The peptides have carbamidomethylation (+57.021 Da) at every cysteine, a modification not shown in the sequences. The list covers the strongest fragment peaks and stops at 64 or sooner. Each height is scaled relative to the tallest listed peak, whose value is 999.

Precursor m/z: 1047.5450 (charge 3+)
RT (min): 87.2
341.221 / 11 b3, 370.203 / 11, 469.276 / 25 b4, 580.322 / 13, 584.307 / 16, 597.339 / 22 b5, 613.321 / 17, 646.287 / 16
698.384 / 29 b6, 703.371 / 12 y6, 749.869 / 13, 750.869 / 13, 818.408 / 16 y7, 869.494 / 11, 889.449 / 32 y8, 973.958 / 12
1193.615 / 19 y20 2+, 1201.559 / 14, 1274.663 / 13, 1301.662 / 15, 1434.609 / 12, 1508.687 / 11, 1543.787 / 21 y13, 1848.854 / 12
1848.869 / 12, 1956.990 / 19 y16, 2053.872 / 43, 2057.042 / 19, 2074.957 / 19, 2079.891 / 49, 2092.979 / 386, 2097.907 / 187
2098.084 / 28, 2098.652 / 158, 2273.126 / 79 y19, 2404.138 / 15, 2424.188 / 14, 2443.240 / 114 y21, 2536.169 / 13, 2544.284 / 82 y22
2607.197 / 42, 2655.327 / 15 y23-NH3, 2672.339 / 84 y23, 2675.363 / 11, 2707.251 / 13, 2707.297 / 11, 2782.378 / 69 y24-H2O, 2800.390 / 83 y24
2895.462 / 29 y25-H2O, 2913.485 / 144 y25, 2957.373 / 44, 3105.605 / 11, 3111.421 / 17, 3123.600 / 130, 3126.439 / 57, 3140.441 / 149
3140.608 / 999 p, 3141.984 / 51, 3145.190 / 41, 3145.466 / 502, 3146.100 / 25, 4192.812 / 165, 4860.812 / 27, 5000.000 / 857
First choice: NILQQTGLSQTYLHQIWNLADIDKDGR
Assignment confidence: fairly confident
Other possibilities: none found
Monoisotopic mass: 3139.6051 Da
Error: +2.6 ppm
Share of listed intensity explained: 37%
Bonds covered: 12 of 26
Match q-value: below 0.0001
Observed mass: 3139.613 Da

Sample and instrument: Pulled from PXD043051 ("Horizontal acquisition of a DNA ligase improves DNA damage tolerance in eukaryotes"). This one is from Adineta vaga. Experimental condition: material: whole animal soluble protein extract. Protein cleavage by trypsin. The instrument was timsTOF Pro.